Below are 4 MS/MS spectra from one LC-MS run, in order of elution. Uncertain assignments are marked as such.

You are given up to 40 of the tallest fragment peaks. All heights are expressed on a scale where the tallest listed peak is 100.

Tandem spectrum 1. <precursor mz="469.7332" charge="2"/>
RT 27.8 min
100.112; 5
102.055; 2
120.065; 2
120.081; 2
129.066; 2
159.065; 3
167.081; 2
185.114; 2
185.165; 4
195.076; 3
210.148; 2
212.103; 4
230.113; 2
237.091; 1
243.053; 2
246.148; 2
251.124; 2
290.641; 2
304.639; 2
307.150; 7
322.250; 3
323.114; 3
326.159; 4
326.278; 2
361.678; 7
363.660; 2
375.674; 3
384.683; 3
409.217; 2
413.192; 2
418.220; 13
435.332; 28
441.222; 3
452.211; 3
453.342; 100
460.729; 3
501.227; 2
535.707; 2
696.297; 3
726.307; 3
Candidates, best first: unknown

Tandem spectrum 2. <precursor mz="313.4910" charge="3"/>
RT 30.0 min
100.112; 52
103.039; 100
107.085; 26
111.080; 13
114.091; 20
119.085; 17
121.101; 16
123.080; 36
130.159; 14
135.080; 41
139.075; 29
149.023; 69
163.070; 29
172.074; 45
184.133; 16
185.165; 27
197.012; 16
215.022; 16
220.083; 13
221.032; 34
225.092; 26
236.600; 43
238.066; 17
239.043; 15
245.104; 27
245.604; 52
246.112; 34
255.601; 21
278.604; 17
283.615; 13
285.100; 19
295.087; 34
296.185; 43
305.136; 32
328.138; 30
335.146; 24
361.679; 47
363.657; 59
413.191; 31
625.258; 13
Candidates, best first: no confident match

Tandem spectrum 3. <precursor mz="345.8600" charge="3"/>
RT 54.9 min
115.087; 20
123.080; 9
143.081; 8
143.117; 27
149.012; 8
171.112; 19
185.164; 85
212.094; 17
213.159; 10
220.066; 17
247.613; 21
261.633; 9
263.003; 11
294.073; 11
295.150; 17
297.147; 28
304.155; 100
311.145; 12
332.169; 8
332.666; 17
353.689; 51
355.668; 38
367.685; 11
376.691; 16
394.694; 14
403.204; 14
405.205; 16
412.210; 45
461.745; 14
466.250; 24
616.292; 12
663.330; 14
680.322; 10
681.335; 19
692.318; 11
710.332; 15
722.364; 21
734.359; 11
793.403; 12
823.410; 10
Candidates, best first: {"NLGPGHGARR at M+1": 0.60}
Peak annotations: 616.292 -> b7-NH3

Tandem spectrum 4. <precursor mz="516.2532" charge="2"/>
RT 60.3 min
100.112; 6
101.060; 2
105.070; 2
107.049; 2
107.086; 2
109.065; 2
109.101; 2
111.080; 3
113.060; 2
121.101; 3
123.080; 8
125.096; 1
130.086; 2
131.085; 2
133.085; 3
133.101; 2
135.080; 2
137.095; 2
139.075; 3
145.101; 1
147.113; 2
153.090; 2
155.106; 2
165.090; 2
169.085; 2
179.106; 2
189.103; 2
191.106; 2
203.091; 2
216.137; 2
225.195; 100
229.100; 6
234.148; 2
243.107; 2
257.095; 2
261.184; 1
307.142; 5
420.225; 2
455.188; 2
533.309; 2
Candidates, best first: {"C[Pyro-carbamidomethyl]INQLLC[Carbamidomethyl]K": 0.40}
Peak annotations: 147.113 -> y1 +K, 307.142 -> y2 +C[Carbamidomethyl], 420.225 -> y3 +L, 533.309 -> y4 +L, 257.095 -> b2 +C[Pyro-carbamidomethyl]I, 130.086 -> y1-NH3, 229.100 -> a2

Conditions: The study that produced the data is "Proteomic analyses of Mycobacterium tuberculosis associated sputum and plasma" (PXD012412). Organisms in this study: Mycobacterium tuberculosis and Homo sapiens. Experimental condition: material: blood plasma; extract: FASP tryptic digest. The protease here was trypsin. Acquisition: HCD on Q Exactive.